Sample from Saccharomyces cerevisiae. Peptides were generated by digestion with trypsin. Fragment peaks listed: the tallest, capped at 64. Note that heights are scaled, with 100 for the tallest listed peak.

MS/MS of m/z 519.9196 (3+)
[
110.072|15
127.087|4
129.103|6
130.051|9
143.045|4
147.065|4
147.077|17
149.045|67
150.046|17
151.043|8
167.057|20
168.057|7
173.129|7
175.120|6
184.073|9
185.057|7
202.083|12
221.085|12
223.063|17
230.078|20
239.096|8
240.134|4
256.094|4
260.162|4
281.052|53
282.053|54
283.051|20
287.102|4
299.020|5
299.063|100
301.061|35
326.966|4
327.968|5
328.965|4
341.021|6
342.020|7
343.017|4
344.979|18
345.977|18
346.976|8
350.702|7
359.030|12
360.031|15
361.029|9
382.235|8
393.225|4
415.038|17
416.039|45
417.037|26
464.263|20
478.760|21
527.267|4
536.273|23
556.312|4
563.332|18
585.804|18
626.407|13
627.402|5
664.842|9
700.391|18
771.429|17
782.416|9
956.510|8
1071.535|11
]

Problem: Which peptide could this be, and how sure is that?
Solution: NDGTVDGQAHVAAFR
Estimated confidence: secure
Could also be: none in contention

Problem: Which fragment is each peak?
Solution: immonium H at 110.072, y1 at 175.120, a2 at 202.083, b2 at 230.078, b3 at 287.102, y6++ at 350.702, y3 at 393.225, y4 at 464.263, y9++ at 478.760, y10-H2O++ at 527.267, y10++ at 536.273, y5 at 563.332, y11++ at 585.804, y13++ at 664.842, y6 at 700.391, y7 at 771.429, y9 at 956.510, y10 at 1071.535